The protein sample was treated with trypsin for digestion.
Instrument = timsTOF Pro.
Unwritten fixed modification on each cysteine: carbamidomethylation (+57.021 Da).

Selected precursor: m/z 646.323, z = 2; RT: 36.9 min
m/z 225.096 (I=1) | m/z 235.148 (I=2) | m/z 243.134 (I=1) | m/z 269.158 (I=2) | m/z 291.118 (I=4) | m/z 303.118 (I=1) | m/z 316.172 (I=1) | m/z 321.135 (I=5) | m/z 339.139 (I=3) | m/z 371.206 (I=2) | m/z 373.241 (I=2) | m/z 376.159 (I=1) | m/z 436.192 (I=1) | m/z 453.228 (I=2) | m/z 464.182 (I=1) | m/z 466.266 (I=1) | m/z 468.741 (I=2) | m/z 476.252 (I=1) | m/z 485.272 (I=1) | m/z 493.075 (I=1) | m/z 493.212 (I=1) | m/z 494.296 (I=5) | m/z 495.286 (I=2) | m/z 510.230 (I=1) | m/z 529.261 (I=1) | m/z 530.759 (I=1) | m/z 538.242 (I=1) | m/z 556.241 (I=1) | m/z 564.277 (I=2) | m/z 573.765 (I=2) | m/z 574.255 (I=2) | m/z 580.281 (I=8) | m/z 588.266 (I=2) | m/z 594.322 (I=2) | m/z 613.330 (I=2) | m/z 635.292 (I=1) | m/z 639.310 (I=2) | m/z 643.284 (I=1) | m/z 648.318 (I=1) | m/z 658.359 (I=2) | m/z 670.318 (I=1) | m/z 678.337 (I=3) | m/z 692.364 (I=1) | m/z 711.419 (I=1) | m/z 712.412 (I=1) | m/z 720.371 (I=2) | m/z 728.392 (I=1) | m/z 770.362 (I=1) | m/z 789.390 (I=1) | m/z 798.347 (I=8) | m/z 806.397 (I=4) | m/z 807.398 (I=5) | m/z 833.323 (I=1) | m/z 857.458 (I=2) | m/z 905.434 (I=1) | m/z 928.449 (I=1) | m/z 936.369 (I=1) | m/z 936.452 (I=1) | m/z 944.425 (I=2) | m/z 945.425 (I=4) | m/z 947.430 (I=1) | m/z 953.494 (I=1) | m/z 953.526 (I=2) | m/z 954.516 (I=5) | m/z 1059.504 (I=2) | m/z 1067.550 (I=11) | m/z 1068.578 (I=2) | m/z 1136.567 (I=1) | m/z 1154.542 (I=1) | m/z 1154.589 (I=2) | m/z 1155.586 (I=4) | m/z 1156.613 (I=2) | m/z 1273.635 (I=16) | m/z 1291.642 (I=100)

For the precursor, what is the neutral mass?
Computed: 1290.631 Da. Method: (m/z − 1.00728) × 2.

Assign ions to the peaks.
y4 = 494.296, y6 = 728.392, y9 = 953.494, y10 = 1067.550, y11 = 1154.589, b2 = 225.096, b3 = 339.139, b4 = 436.192, b5 = 493.212, b7 = 635.292, b8 = 798.347, b9 = 945.425, y9-NH3++ = 468.741, y11-H2O = 1136.567, b3-H2O = 321.135, parent = 1291.642

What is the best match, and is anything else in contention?
HSNPGAAYFLSK
Probability: 99%

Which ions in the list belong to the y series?
y4, y6, y9, y10 and y11.

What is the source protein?
Aspartate carbamoyltransferase catalytic subunit (pyrB, A5FB79), residues 110 to 121.